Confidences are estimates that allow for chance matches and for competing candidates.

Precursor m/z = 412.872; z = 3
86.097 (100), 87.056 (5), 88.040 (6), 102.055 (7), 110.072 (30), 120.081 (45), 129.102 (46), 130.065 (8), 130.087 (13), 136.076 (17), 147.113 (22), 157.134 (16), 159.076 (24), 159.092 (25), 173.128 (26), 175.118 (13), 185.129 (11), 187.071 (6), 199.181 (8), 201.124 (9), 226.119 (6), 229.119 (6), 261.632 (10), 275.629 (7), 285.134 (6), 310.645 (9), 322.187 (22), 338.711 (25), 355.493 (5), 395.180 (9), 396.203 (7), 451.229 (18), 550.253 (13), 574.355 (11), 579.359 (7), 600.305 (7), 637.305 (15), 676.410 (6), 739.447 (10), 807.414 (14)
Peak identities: 175.118 = y1; 322.187 = y2; 451.229 = y3; 226.119 = y3++; 637.305 = y4; 807.414 = y6; 187.071 = b2; 310.645 = y4-NH3++; 88.040 = a1; 159.076 = a2; 86.097 = imm L/I; 102.055 = imm E; 120.081 = imm F; 159.092 = imm W
Top candidate: DADKGIWEFR - 0.99
Share of listed intensity explained: 48%; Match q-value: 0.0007

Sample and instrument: The sample material stems from Maribacter sp. MAR_2009_72. Conditions of this sample: strain: MAR_2009_72 (DSM 29384); material: cells; medium: HaHa_100V with 0.3 g/L casamino acids; treatment: galactose; dose: 2 g/L; time: harvest at OD600 0.25. Digested with trypsin. For these measurements the instrument was Q Exactive HF and fragmentation was done by HCD.